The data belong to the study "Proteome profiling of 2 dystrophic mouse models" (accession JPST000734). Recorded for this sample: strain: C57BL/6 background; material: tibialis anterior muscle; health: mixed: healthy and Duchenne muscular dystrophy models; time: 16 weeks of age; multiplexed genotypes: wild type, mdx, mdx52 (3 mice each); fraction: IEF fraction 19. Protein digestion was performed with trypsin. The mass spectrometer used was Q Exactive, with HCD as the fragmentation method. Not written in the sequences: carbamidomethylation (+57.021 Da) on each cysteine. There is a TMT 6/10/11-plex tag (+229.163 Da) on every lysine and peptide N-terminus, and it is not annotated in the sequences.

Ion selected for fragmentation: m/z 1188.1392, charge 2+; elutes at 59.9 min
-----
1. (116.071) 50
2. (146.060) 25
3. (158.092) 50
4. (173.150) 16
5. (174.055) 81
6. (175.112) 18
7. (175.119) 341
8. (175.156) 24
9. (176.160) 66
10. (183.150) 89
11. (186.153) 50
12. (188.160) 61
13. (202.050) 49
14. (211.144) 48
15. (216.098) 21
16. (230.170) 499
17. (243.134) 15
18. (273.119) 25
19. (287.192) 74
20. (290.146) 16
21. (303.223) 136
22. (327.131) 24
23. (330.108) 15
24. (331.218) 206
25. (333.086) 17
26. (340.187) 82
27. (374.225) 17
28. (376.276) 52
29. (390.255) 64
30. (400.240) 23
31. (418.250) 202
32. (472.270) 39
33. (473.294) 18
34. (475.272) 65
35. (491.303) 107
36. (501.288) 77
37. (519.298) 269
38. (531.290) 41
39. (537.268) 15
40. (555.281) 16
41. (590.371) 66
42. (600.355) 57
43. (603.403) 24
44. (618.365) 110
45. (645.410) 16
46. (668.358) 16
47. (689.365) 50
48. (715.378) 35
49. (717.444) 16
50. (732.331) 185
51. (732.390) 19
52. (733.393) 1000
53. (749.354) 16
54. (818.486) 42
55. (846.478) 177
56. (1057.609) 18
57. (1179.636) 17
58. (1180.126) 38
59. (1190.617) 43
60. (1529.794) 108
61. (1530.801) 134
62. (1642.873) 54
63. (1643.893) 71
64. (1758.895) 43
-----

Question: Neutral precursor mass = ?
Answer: 2374.264 Da, where the mass equals 2 times (m/z − 1.00728).

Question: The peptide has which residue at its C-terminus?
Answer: That is arginine (R).

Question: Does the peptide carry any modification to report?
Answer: Yes, record dioxidation on W14.

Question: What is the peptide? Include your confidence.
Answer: TSTVDLPIESQLLW(diox)QLDR (high)

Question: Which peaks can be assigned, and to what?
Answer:
733.393: b5
230.170: cleaved tag
175.119: y1
519.298: b3
331.218: b1
418.250: b2
732.331: y5-NH3
846.478: b6
303.223: a1
1530.801: y12 iso1
618.365: b4
1529.794: y12
491.303: a3
183.150: internal LP-CO
340.187: internal PIE
501.288: b3-H2O
590.371: a4
390.255: a2
600.355: b4-H2O
1642.873: y13
158.092: y1-NH3
211.144: internal LP
1190.617: y9
818.486: a6
531.290: y4
715.378: b5-H2O
273.119: y2-NH3
400.240: b2-H2O
216.098: internal SQ
749.354: y5
290.146: y2
555.281: internal PIESQ
668.358: internal PIESQL
243.134: internal IE

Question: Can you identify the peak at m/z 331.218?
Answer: The ion b1 accounts for m/z 331.218: the first residue (T), charge 1+.